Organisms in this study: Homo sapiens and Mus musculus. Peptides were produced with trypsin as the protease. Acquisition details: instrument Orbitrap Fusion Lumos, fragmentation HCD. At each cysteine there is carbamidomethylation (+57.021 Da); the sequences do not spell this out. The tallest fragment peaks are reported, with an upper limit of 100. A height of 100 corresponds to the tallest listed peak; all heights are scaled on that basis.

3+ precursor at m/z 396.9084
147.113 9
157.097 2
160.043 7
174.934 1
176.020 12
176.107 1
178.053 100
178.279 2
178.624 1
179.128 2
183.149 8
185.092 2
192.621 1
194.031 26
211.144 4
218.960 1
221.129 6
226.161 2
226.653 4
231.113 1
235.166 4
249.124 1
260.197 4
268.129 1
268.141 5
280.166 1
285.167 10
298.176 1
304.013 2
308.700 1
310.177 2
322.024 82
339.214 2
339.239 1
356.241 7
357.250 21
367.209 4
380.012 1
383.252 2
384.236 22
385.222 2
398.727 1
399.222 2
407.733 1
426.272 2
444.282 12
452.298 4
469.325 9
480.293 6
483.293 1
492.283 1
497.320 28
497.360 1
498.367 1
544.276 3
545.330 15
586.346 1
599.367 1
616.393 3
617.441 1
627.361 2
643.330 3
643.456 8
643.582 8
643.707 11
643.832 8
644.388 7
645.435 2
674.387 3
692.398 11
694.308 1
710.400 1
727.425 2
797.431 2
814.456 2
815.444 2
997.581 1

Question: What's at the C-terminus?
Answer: Lysine, K.

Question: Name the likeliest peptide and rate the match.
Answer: QRVIFTSPIK
Posterior probability: 99%

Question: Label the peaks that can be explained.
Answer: y1 at 147.11; y3 2+ at 179.13; b3 2+ at 192.62; y2 at 260.20; b2-NH3 at 268.14; SPI-H2O internal at 280.17; b2 at 285.17; SPI internal at 298.18; y3-H2O at 339.24; a3 at 356.24; y3 at 357.25; b3-NH3 at 367.21; b3 at 384.24; TSPI internal at 399.22; b7-H2O 2+ at 407.73; y4-H2O at 426.27; y4 at 444.28; a4 at 469.33; b4-NH3 at 480.29; b4 at 497.32; y5 at 545.33; a5 at 616.39; b5-NH3 at 627.36; b5 at 644.39; y6-H2O at 674.39; y6 at 692.40; b6-H2O at 727.43; b7-H2O at 814.46; b7-NH3 at 815.44

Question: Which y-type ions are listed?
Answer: y1, y2, y3, y4, y5 and y6.

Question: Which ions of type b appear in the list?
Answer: b2, b3, b4 and b5.

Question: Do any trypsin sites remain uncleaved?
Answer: The number of missed sites is 1: after R2.